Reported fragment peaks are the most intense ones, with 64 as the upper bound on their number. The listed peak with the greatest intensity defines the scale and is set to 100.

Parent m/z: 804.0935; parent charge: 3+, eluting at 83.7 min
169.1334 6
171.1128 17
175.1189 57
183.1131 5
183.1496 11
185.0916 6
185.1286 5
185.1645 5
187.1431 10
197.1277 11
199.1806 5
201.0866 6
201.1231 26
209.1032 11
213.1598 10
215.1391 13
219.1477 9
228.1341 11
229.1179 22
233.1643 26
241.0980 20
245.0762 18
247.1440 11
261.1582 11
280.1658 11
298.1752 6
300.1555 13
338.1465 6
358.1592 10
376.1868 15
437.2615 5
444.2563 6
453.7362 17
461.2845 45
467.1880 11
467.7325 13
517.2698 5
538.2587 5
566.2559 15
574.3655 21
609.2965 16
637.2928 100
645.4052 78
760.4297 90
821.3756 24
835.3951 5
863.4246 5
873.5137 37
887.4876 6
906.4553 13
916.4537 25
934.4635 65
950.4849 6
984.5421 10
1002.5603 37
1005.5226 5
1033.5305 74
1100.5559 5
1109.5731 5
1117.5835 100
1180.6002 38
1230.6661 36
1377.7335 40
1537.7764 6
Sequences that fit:
* VAEEHAPSIVFIDEIDAIGTKR, very strong, 99%
Molecular formula: C107H172N28O35 | Mass error: +1.9 ppm | Bonds covered: 16 of 21 | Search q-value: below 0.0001 | Species: Homo sapiens | Precursor neutral mass: 2409.259 Da | Order not fixed by the main ion series: V1-A2, E4-H5, P7-S8, G19-K21
Explained peaks: b2 = 171.1128 | y1 = 175.1189 | int(SI-H2O) = 183.1131 | int(PS) = 185.0916 | int(AI) = 185.1286 | int(IV-CO) = 185.1645 | int(AE) = 201.0866 | int(SI) = 201.1231 | int(HA) = 209.1032 | int(IV) = 213.1598 | int(VF-CO) = 219.1477 | int(ID) = 229.1179 | int(FI-CO) = 233.1643 | int(DE) = 245.0762 | int(VF) = 247.1440 | int(FI) = 261.1582 | int(PSI-H2O) = 280.1658 | int(PSI) = 298.1752 | b3 = 300.1555 | int(EHA) = 338.1465 | int(IDE) = 358.1592 | int(FID) = 376.1868 | y8(2+) = 437.2615 | y4-NH3 = 444.2563 | y4 = 461.2845 | int(AEEH) = 467.1880 | b9(2+) = 467.7325 | b10(2+) = 517.2698 | a5 = 538.2587 | b5 = 566.2559 | y5 = 574.3655 | a6 = 609.2965 | b6 = 637.2928 | y6 = 645.4052 | y7 = 760.4297 | b8 = 821.3756 | y8 = 873.5137 | y16(2+) = 887.4876 | b9-H2O = 916.4537 | b9 = 934.4635 | y9-H2O = 984.5421 | y9 = 1002.5603 | b10 = 1033.5305 | y10-NH3 = 1100.5559 | b21-H2O(2+) = 1109.5731 | y10 = 1117.5835 | b11 = 1180.6002 | y11 = 1230.6661 | y12 = 1377.7335

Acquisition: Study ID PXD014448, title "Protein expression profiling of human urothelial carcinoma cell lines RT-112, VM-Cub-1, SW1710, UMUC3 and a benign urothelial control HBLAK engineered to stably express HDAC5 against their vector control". This sample is of Homo sapiens origin. Experimental condition: strain: UM-UC-3; material: cultured cells; genotype: HDAC5 overexpression (lentiviral); health: urothelial carcinoma; medium: DMEM GlutaMAX with 10% fetal calf serum. Cleaved with trypsin. Instrument: Q Exactive (fragmentation by HCD).